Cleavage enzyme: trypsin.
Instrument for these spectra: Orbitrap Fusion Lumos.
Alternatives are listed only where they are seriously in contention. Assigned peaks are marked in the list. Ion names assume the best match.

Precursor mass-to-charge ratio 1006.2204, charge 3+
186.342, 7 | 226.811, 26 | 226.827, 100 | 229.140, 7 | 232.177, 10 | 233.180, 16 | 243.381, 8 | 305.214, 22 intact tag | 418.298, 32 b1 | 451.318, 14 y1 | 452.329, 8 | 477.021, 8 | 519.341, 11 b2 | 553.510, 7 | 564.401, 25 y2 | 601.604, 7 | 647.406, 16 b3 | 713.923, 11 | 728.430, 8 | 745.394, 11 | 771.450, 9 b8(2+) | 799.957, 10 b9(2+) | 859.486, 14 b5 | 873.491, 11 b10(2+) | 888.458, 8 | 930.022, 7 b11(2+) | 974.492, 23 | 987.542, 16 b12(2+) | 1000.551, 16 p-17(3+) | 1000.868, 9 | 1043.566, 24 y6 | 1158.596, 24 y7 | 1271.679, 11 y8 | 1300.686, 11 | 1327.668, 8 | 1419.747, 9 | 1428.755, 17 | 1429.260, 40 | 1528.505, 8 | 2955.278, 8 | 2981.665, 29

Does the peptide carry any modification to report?
Yes, a TMTpro tag on the N-terminus, a TMTpro tag on K6, deamidation on N12 and a TMTpro tag on K18.

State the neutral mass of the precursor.
3015.639 Da. Working: subtract the proton mass 1.00728 from the m/z, then multiply by 3.

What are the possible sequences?
[+304.2071]-ITQPDK[+304.2071]YSGFLN[+0.9840]NYSDLK[+304.2071], probability 99%

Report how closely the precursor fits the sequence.
The m/z calculates to 1006.2198, so the error is +0.6 ppm.